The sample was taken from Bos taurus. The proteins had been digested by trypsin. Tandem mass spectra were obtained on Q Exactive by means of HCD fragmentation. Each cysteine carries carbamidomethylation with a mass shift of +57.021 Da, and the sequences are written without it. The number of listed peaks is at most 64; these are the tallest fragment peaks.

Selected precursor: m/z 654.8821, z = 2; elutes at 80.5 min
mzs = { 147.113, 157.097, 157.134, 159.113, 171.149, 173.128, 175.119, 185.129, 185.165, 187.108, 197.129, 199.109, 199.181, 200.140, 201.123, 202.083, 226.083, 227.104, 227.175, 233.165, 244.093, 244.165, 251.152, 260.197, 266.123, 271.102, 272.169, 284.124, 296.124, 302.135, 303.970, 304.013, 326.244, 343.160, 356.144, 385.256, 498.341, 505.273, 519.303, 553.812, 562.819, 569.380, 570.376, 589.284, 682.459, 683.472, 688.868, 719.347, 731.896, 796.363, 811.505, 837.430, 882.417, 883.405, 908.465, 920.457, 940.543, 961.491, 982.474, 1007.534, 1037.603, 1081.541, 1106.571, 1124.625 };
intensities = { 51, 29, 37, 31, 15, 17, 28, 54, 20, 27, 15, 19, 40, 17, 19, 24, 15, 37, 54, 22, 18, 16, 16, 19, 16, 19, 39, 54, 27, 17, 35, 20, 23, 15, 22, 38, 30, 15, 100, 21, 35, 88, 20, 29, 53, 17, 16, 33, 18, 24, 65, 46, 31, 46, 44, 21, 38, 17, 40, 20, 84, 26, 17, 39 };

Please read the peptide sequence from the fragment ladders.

The neutral mass of the precursor (m/z 654.8821, 2+) is 1307.750 Da.

With water plus a proton (19.018) as the starting point, the y ladder from the C-terminus reads:
y1 175.119: +156.101 = R
y2 272.169: +97.050 = P
y3 385.256: +113.087 = L/I
y4 498.341: +113.085 = L/I
y5 569.380: +71.039 = A
y6 682.459: +113.079 = L/I
y7 811.505: +129.046 = E
y8 940.543: +129.038 = E
y10 1124.625: +184.082 = possibly P + S (order not shown)
Whole peptide (MH+) minus the last y ion: 184.13 = possibly A + L/I (order not shown)

Stepping through the b ions from the N-terminus, beginning from a proton (1.007):
b2 185.129: +184.122 = possibly A + L/I (order not shown)
b ion 1037.603: +852.474 = unidentified residues
Subtracting water and the last b ion from MH+: 253.14 = possibly P + R (order not shown)

These singly charged ions give only part of the sequence: <184.122><184.082>EELALLPR. L is written for L/I.

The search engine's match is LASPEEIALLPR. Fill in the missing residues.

LA weighs 184.121, for the gap of 184.122.
SP weighs 184.085, for the gap of 184.082.
Calculated mass 1307.745 Da; observed 1307.750 Da.

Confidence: 99%
Interpreted peaks:
157.134,a2+
175.119,y1+
185.129,b2+
244.165,a3+
272.169,y2+
356.144,internal PEE
385.256,y3+
498.341,y4+
519.303,y9++
553.812,y10-H2O++
562.819,y10++
569.380,y5+
682.459,y6+
811.505,y7+
940.543,y8+
1037.603,b10+
1124.625,y10+